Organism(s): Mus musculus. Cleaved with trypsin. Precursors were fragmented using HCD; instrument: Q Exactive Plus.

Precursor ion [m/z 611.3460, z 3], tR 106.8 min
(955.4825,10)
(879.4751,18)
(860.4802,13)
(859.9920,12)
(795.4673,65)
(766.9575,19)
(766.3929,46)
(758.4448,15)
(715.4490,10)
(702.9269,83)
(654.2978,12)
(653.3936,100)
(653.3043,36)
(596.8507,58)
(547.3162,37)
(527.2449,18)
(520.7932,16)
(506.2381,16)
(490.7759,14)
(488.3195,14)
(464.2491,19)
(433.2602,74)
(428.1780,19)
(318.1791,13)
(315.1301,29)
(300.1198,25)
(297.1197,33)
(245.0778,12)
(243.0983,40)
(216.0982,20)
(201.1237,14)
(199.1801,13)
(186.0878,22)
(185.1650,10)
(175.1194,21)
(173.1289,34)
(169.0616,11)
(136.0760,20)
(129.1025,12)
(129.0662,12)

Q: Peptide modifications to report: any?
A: Yes, report acetylation on the N-terminus.

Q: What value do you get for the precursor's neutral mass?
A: The calculation (m/z − 1.00728) × 3 returns 1831.016 Da.

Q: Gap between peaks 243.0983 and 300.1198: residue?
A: Between the peaks lies a gap of 57.0215, matching glycine (G), for which the residue mass is 57.0215.

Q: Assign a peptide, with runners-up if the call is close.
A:
1. [Acetyl]-AEGQVLVLDGRGHLLGR (secure)

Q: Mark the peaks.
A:
653.3936 → y12²⁺
702.9269 → y13²⁺
433.2602 → y8²⁺
795.4673 → y15²⁺
596.8507 → y11²⁺
243.0983 → b2
547.3162 → y10²⁺
297.1197 → internal EGQ-H2O
315.1301 → internal EGQ
300.1198 → b3
186.0878 → internal GQ
175.1194 → y1
766.9575 → y14²⁺
428.1780 → b4
527.2449 → b5
758.4448 → y14-NH3²⁺
490.7759 → y9²⁺
859.9920 → y16²⁺

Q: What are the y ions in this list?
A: y1, y8, y9, y10, y11, y12, y13, y14, y15 and y16.

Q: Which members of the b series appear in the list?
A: b2, b3, b4 and b5.

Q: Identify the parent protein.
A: Large ribosomal subunit protein uL13 (Rpl13a, P19253), residues 2 to 18.

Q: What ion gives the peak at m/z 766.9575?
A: The peak at m/z 766.9575 is the ion y14²⁺, which here means the last 14 residues (QVLVLDGRGHLLGR), charge 2+.